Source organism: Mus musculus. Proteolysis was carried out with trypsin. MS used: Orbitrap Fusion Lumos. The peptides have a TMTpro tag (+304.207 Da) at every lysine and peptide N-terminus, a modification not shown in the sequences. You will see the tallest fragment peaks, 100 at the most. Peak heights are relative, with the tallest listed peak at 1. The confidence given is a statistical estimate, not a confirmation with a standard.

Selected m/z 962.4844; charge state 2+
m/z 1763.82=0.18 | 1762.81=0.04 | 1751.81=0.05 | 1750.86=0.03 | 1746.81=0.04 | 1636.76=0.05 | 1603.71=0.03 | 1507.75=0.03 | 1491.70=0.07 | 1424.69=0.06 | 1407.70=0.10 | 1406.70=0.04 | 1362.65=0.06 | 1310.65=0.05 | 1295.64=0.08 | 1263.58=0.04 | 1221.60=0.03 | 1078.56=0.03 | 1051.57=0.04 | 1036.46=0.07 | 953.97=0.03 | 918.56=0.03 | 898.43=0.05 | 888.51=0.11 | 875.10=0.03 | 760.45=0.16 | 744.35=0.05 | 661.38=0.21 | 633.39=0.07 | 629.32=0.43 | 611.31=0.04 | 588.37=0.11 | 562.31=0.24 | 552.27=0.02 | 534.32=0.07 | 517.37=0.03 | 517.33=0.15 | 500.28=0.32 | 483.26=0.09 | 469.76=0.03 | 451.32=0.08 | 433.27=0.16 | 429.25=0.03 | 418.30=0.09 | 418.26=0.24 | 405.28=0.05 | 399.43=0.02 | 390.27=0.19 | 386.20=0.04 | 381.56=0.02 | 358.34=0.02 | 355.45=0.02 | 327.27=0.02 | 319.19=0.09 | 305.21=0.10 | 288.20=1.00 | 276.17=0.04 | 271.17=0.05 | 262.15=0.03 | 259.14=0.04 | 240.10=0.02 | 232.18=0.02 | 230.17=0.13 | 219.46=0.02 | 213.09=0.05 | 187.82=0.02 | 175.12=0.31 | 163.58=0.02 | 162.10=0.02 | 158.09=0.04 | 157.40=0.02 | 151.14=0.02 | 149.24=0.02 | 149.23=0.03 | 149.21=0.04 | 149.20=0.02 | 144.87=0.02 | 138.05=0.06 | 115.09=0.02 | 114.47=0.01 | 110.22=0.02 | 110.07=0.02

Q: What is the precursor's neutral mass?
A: 1922.954 Da = 2 × (m/z − 1.00728).

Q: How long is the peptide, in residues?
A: 13 residues in total.

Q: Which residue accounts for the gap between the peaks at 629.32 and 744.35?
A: Difference 115.03, in line with aspartate (D) (residue mass 115.03).

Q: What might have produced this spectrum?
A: QEVVQYEDEPDLR, probability 0.99

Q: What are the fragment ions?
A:
158.09: y1-17
175.12: y1
213.09: PD internal
271.17: y2-17
288.20: y2
305.21: whole tag
386.20: y3-17
405.28: a1
433.27: b1
483.26: y4-17
500.28: y4
534.32: a2
562.31: b2
611.31: y5-18
629.32: y5
633.39: a3
661.38: b3
744.35: y6
760.45: b4
888.51: b5
953.97: precursor-17(2+)
1036.46: y8
1051.57: b6
1263.58: y10
1295.64: b8
1362.65: y11
1424.69: b9
1491.70: y12
1636.76: b11

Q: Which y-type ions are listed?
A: y1, y2, y4, y5, y6, y8, y10, y11 and y12.

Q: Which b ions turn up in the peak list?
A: b1, b2, b3, b4, b5, b6, b8, b9 and b11.

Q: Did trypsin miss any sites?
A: The peptide contains none.

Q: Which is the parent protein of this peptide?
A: Periplakin (Ppl, Q9R269), residues 1352 to 1364.